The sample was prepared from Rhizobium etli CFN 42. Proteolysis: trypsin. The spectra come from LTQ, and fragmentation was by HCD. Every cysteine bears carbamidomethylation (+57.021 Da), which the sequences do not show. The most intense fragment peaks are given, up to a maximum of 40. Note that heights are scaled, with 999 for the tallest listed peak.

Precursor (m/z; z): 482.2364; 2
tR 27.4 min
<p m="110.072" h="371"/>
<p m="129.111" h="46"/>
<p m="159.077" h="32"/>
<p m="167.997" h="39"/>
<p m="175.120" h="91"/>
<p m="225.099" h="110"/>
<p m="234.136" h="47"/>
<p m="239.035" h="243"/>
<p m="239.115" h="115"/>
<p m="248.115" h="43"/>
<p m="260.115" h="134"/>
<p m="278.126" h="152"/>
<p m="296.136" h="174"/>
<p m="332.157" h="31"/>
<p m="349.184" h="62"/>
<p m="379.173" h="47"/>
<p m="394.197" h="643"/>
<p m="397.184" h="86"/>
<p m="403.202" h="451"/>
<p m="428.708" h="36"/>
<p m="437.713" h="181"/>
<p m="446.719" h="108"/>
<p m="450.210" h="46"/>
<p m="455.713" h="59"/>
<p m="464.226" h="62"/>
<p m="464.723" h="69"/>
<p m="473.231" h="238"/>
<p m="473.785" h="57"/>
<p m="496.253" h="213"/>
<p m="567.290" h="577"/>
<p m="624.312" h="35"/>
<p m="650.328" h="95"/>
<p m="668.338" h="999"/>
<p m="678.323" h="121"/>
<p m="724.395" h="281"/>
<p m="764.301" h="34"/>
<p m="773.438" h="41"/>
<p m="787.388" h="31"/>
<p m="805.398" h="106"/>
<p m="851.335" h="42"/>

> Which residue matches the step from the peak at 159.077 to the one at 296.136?
Taking the difference yields 137.059, in agreement with histidine (H), residue mass 137.059.

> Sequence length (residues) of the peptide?
Its length is 9 residues.

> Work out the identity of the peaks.
175.120 -> y1; 349.184 -> y3; 496.253 -> y4; 567.290 -> y5; 668.338 -> y6; 805.398 -> y7; 403.202 -> y7²⁺; 446.719 -> y8²⁺; 159.077 -> b2; 296.136 -> b3; 397.184 -> b4; 332.157 -> y3-NH3; 650.328 -> y6-H2O; 787.388 -> y7-H2O; 394.197 -> y7-H2O²⁺; 437.713 -> y8-H2O²⁺; 278.126 -> b3-H2O; 379.173 -> b4-H2O; 450.210 -> b5-H2O; 473.231 -> parent-H2O²⁺; 225.099 -> int(SH); 239.115 -> int(HT); 110.072 -> Imm-H

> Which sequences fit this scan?
ASHTAFSSR
Confidence: 0.99

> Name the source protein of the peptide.
Probable chalcone synthase protein (RHE_PD00024, Q8KKV3), residues 27 to 35.